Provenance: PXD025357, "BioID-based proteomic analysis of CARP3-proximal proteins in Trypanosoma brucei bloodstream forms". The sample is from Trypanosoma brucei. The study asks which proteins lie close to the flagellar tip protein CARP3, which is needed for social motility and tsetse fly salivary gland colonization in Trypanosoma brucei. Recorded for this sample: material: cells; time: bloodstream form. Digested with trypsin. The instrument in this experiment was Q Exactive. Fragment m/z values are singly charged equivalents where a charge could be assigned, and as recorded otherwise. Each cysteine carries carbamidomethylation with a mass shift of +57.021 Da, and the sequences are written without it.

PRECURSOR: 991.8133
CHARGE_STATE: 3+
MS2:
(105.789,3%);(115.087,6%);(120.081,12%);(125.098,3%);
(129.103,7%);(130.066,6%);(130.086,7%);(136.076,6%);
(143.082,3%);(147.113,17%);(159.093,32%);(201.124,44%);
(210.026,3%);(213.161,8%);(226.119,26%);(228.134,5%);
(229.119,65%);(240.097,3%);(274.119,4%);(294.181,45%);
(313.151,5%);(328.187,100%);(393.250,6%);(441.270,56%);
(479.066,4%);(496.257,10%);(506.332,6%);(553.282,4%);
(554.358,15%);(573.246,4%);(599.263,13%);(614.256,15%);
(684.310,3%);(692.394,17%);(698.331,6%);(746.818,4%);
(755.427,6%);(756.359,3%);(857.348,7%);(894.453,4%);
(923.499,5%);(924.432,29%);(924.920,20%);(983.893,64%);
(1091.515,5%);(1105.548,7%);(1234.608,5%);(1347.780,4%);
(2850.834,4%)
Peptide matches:
1. DIVILNSWGQPQSWDENPSDGELVFK (0.99)
Theoretical neutral mass: 2972.4192 Da | Error: -0.4 ppm | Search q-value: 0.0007 | Species: Trypanosoma brucei
Explained peaks: [(120.08, "Imm-F"), (129.10, "y1-H2O"), (130.09, "y1-NH3"), (147.11, "y1"), (159.09, "Imm-W"), (201.12, "a2"), (213.16, "internal IV"), (226.12, "internal QP"), (228.13, "internal LN"), (229.12, "b2"), (274.12, "internal SW"), (294.18, "y2"), (313.15, "internal PQS"), (328.19, "b3"), (393.25, "y3"), (441.27, "b4"), (496.26, "y9++"), (506.33, "y4"), (553.28, "y10++"), (554.36, "b5"), (599.26, "internal PSDGEL"), (614.26, "internal PQSWD"), (692.39, "y6"), (755.43, "b7"), (894.45, "y8"), (923.50, "b8-H2O"), (924.43, "y16++"), (1105.55, "y10"), (1234.61, "y11")]